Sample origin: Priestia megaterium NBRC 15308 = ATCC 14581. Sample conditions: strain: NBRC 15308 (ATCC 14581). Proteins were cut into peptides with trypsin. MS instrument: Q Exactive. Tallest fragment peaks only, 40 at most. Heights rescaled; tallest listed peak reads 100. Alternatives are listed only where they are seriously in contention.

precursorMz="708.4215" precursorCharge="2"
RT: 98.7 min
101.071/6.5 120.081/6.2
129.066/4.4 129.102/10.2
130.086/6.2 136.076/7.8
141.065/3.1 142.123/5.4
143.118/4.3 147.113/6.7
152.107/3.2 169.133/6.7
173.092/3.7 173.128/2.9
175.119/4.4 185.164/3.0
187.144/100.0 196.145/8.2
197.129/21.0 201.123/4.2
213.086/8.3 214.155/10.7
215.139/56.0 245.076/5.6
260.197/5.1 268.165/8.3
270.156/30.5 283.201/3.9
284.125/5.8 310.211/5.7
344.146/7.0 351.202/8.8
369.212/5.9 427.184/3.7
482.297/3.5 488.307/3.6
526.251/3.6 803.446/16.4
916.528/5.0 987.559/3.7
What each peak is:
  147.113 y1
  260.197 y2
  488.307 y4
  803.446 y7
  916.528 y8
  987.559 y9
  215.139 b2
  129.102 y1-18
  130.086 y1-17
  197.129 b2-18
  310.211 b3-18
  482.297 b5-18
  187.144 a2
  173.092 internal TA
  173.128 internal LS-28
  201.123 internal LS
  245.076 internal DE
  344.146 internal DEV
First choice: TLLTALSIDEVIK
Confidence: firm
Alternatives: none in contention
Modified residues: none
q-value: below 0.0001
Measured neutral mass: 1414.828 Da